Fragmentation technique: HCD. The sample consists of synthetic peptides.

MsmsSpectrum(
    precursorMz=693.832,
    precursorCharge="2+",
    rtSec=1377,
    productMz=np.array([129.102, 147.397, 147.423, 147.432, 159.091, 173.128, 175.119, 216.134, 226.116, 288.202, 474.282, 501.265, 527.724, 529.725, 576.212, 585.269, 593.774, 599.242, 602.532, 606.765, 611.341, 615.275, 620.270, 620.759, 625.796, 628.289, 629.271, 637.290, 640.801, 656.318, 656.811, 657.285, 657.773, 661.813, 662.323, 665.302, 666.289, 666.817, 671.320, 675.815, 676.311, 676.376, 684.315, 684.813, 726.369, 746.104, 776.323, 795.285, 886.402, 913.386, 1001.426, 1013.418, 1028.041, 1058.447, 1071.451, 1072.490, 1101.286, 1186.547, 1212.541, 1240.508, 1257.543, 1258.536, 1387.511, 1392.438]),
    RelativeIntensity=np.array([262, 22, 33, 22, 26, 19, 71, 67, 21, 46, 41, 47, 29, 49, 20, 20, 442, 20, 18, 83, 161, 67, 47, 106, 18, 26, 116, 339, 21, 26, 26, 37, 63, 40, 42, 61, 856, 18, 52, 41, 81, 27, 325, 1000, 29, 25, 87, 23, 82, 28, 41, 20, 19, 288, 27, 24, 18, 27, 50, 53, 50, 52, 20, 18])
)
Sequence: LSKGDC[Carbamidomethyl]DHWLR
Probability: 99%
Molecular formula: C59H91N19O18S
Monoisotopic mass: 1385.6510 Da
Matched intensity: 32%
Precursor neutral mass: 1385.649 Da
Fragment assignments: 593.774 y9(2+); 637.290 y10(2+); 1058.447 y8; 611.341 y4; 776.323 b7; 886.402 y6; 175.119 y1; 1212.541 b10; 529.725 y8(2+); 501.265 b5; 288.202 y2; 1001.426 y7; 474.282 y3; 726.369 y5; 913.386 b8; 1186.547 y9; 628.289 y10-H2O(2+); 159.091 imm W; 173.128 a2